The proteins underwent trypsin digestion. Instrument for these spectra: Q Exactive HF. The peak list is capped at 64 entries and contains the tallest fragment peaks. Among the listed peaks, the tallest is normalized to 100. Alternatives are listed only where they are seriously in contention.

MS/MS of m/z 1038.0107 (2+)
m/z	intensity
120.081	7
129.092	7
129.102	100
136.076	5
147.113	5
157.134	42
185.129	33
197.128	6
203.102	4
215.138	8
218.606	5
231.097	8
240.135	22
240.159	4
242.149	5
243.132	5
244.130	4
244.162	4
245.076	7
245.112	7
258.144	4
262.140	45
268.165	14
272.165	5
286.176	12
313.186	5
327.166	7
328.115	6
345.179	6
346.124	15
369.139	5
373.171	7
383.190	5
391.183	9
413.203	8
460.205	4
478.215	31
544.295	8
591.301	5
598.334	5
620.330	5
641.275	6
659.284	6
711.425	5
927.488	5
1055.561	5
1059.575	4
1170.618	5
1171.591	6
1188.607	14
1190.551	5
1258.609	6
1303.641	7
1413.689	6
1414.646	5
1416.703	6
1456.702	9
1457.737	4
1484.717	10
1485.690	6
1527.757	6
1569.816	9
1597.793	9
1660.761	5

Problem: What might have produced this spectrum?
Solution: ALTEDEIDERLQAISEKD
Estimated confidence: 0.99
Other contenders: none in contention

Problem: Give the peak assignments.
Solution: 157.134 [a2+]; 185.129 [b2+]; 197.128 [int(LT-H2O)]; 203.102 [int(TE-CO)]; 215.138 [int(LT)]; 231.097 [int(TE)]; 240.135 [int(EK-H2O)]; 242.149 [int(LQ)]; 243.132 [int(EI)]; 244.130 [y2-H2O+]; 245.076 [int(ED)]; 245.112 [y2-NH3+]; 258.144 [int(EK)]; 262.140 [y2+]; 268.165 [b3-H2O+]; 286.176 [b3+]; 313.186 [int(LQA)]; 327.166 [int(SEK-H2O)]; 328.115 [int(TED-H2O)]; 345.179 [int(SEK)]; 346.124 [int(TED)]; 373.171 [y3-H2O+]; 391.183 [y3+]; 460.205 [y4-H2O+]; 478.215 [y4+]; 591.301 [y5+]; 641.275 [b6-H2O+]; 659.284 [b6+]; 1059.575 [y9+]; 1170.618 [y10-H2O+]; 1171.591 [y10-NH3+]; 1188.607 [y10+]; 1303.641 [y11+]; 1413.689 [b12+]; 1484.717 [b13+]; 1527.757 [y13-H2O+]; 1569.816 [a14+]; 1597.793 [b14+]